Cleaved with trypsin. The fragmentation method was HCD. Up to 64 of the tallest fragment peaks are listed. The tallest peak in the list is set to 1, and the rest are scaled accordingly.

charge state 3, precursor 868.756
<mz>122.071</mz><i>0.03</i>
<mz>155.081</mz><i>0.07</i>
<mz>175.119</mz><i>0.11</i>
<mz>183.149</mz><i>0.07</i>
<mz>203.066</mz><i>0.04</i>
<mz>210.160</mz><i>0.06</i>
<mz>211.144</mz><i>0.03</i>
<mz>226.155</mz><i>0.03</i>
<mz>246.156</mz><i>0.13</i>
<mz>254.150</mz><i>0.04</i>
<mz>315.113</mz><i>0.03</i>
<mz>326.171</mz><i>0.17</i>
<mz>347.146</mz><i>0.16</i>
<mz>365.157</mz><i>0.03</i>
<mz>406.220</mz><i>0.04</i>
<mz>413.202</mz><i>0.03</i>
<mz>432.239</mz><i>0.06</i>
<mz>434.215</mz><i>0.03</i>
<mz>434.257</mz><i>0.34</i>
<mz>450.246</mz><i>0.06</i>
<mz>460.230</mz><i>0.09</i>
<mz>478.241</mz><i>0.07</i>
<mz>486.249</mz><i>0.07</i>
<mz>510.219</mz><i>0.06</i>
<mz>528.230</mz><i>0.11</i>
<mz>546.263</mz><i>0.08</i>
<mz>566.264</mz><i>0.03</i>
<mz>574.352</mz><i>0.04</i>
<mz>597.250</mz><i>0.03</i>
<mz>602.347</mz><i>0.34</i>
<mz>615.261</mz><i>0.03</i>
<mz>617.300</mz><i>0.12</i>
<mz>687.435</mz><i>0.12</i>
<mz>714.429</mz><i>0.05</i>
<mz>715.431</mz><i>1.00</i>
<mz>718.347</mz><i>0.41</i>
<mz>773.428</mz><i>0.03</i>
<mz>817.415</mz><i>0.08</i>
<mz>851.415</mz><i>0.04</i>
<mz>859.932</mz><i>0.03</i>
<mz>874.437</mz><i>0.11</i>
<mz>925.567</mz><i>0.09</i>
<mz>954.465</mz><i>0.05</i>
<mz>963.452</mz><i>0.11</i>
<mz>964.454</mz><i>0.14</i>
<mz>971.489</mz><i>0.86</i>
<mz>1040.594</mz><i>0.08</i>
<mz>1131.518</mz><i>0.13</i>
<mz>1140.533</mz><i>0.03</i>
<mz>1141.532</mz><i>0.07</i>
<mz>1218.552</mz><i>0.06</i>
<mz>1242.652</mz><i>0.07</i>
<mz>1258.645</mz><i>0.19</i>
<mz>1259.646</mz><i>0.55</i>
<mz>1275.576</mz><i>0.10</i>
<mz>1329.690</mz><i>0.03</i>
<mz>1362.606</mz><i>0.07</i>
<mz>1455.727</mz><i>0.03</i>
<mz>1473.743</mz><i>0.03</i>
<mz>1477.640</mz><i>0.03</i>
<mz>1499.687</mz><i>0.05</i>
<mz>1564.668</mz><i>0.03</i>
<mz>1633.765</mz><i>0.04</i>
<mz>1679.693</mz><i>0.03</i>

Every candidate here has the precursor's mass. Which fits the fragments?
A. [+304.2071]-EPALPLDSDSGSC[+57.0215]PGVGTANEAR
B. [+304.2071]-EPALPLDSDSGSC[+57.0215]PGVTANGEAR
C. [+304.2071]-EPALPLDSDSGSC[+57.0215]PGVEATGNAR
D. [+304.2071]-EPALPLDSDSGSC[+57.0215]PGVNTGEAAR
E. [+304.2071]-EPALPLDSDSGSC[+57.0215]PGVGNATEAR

[+304.2071]-EPALPLDSDSGSC[+57.0215]PGVTANGEAR, option B.

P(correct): 99%
Peak labels:
- b4, 715.431
- y10, 971.489
- y7, 718.347
- b3, 602.347
- b1, 434.257
- internal-PLD, 326.171
- y2, 246.156
- y11, 1131.518
- a4, 687.435
- y6, 617.300
- y9, 874.437
- y1, 175.119
- internal-PLDSD, 528.230
- y13, 1275.576
- b6, 925.567
- b7, 1040.594
- y5, 546.263
- y8, 817.415
- internal-PG, 155.081
- y14, 1362.606
- y10++, 486.249
- internal-LP-CO, 183.149
- b9, 1242.652
- y12, 1218.552
- y10-NH3, 954.465
- internal-PGV, 254.150
- a3, 574.352
- b13, 1633.765
- internal-DS, 203.066
- y16, 1564.668
- internal-PLDSDS, 615.261
- y11++, 566.264
- b12, 1473.743
- y17, 1679.693
- internal-PLDS, 413.202
- b12-H2O, 1455.727
- internal-LP, 211.144
- b10, 1329.690
- y15, 1477.640
- internal-C[+57.0215]PG, 315.113